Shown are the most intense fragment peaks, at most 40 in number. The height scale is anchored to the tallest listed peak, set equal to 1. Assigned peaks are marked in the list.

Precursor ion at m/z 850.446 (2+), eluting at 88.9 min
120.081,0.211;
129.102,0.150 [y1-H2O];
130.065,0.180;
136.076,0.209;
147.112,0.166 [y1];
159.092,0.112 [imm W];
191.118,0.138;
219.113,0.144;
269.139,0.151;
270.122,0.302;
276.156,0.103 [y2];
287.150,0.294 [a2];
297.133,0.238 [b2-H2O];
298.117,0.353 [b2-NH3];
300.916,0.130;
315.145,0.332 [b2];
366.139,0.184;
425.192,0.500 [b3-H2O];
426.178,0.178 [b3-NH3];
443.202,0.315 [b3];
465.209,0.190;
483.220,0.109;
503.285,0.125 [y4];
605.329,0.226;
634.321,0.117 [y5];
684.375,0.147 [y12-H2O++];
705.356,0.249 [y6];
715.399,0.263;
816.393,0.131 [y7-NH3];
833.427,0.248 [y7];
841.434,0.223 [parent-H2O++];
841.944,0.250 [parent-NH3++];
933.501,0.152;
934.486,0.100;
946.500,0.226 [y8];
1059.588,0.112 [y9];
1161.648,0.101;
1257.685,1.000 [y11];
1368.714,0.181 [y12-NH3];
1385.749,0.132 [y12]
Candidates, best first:
* QWQPTLLQAMQVEK - 99%
Modified residues: none
Formula: C76H122N20O22S
Calculated mass: 1698.8763 Da
Matched intensity: 68%
Bonds covered: 10 of 13
Protein's organism: Homo sapiens

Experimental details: The biological source of the sample is Homo sapiens. Recorded for this sample: method: label-free. Protease: trypsin. The peptide ions were fragmented by HCD.